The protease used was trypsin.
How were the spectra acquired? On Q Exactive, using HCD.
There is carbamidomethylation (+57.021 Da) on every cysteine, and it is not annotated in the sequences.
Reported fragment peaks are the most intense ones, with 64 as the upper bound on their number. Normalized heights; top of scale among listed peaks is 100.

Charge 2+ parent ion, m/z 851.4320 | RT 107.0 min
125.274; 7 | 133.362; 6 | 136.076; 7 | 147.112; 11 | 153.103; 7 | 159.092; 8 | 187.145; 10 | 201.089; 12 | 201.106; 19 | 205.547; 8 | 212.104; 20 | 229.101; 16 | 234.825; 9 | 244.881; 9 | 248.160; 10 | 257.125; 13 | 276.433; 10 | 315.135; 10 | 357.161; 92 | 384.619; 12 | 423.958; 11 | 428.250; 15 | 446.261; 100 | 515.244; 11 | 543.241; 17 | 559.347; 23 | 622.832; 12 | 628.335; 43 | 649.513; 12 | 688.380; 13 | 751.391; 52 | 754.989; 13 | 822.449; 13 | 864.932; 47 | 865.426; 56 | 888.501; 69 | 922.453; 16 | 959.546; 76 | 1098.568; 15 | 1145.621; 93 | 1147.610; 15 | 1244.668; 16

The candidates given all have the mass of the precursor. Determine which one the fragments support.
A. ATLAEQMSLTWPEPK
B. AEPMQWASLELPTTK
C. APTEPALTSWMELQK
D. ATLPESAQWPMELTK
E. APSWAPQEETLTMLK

Best fit: B

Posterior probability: 0.99
Peak assignments:
147.112: y1
159.092: W immonium
201.089: b2
201.106: internal PM-CO
229.101: internal PM
248.160: y2
357.161: internal PMQ
428.250: y4-H2O
446.261: y4
543.241: internal PMQW
559.347: y5
628.335: y11-H2O 2+
688.380: y6
751.391: y13 2+
888.501: y8
959.546: y9
1145.621: y10